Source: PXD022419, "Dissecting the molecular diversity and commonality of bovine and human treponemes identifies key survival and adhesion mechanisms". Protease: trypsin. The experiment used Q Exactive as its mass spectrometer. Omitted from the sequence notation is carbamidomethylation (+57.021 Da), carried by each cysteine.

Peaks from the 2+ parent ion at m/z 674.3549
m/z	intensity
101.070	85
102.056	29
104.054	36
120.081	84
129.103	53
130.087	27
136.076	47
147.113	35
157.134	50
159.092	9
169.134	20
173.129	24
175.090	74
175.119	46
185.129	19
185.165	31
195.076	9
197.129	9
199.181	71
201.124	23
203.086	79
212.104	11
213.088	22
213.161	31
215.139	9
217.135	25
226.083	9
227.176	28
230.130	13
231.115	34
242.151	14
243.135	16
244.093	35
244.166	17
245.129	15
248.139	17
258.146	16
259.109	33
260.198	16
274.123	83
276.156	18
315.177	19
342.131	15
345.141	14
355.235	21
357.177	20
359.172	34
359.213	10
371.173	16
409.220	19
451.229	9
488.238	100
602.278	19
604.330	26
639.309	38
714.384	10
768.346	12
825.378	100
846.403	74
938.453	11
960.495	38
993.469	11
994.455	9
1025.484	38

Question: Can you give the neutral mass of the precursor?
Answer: The m/z less the proton mass (1.00728), all multiplied by 2, is 1346.695 Da.

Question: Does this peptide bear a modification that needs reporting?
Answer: None.

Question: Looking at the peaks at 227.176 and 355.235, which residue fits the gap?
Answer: The spacing comes out at 128.059. That corresponds to glutamine (Q), residue mass 128.059.

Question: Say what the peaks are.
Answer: y1 = 147.11, y2 = 276.16, y4 = 488.24, y5 = 602.28, y7 = 846.40, y8 = 993.47, b2 = 227.18, b3 = 355.24, y1-H2O = 129.10, y1-NH3 = 130.09, y2-H2O = 258.15, a2 = 199.18, int. PDE = 342.13, int. PFN = 359.17, immonium Q = 101.07, immonium E = 102.06, immonium F = 120.08

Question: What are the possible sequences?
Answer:
1. LLQFPFNPDEK (confidence 99%)

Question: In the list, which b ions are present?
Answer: b2 and b3.

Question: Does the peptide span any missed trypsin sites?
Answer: Zero missed sites.

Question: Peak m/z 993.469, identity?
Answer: Peak m/z 993.469 -> y8: the last 8 residues (FPFNPDEK), charge 1+.